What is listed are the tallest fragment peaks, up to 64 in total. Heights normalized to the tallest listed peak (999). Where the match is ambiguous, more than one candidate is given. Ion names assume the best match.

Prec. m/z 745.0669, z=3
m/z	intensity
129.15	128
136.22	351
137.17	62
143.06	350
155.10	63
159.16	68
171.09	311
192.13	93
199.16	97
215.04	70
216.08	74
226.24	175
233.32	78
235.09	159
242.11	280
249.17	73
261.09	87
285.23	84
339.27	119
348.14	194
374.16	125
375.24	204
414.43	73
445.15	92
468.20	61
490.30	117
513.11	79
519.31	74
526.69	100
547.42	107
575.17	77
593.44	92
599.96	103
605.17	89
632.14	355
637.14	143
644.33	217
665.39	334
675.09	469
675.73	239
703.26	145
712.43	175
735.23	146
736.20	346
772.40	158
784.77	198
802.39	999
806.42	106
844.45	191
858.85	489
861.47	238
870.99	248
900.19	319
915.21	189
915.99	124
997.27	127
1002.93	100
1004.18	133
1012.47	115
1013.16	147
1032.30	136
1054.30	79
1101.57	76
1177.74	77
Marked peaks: 375.24 y3; 644.33 y6; 772.40 y7; 802.39 y14 2+; 858.85 y15 2+; 915.21 y16 2+; 1032.30 y18 2+; 171.09 b2; 242.11 b3; 844.45 b15 2+; 1012.47 y9-NH3; 143.06 a2; 490.30 y4 or a5; 136.22 immonium Y
First choice: AVAYLLPYIEAEKKPGDAER
Confidence: very strong, 99%
Formula: C102H161N25O31
Share of listed intensity explained: 37%
Cleavages seen: 9 of 19
Order not fixed by the main ion series: A1-V2, P7-K13, G16-D17, A18-R20

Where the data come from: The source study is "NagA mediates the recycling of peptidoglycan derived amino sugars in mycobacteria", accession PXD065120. Sampled organism(s): Mycolicibacterium smegmatis. Conditions of this sample: material: whole cells; medium: Middlebrook 7H9; time: mid-exponential phase (OD600 0.8); genotype: wild type. Peptides were produced with trypsin as the protease. Spectra from Orbitrap Fusion. Fragment masses are of low resolution, good to about 0.5 m/z.